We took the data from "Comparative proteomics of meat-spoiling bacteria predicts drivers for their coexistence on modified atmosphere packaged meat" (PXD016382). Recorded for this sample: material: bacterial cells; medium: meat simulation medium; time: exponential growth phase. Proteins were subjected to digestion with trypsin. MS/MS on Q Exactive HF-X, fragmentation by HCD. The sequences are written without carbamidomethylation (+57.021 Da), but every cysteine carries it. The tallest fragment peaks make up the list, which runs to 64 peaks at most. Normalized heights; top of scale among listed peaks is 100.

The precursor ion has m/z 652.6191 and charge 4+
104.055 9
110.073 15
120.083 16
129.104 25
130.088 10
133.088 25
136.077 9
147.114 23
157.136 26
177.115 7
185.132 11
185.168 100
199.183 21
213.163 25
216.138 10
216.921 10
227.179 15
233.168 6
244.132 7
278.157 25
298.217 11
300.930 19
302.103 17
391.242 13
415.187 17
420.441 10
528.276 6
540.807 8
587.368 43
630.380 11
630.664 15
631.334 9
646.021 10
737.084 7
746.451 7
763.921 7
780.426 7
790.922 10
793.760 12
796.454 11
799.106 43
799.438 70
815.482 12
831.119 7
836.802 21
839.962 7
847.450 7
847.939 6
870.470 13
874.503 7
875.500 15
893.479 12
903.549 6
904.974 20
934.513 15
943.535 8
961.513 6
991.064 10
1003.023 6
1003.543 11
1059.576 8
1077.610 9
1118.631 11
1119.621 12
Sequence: VLGEDILKVDAFLNHQIDPVLMK
Confidence in the match: secure
Chemical formula: C119H195N29O34S; Calculated monoisotopic mass: 2606.4142 Da; Error: +12.7 ppm; Intensity explained: 60%; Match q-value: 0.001; Taxon: Brochothrix thermosphacta; Neutral mass: 2606.447 Da; Order not fixed by the main ion series: G3-E4, D5-I6, V9-N14, I17-D18
Explained peaks:
| m/z | ion |
|---|---|
| 147.114 | y1 |
| 278.157 | y2 |
| 391.242 | y3 |
| 587.368 | y5 |
| 815.482 | y7 |
| 943.535 | y8 |
| 540.807 | y9^2 |
| 870.470 | y15^2 |
| 934.513 | y16^2 |
| 991.064 | y17^2 |
| 737.084 | y19^3 |
| 799.106 | y21^3 |
| 836.802 | y22^3 |
| 213.163 | b2 |
| 1059.576 | b19^2 |
| 129.104 | y1-H2O |
| 130.088 | y1-NH3 |
| 185.168 | a2 |
| 199.183 | internal-IL-CO |
| 227.179 | internal-IL |
| 302.103 | internal-GED |
| 415.187 | internal-LGED |
| 104.055 | immonium M |
| 110.073 | immonium H |
| 120.083 | immonium F |
| 799.438 | y21^3 iso1 |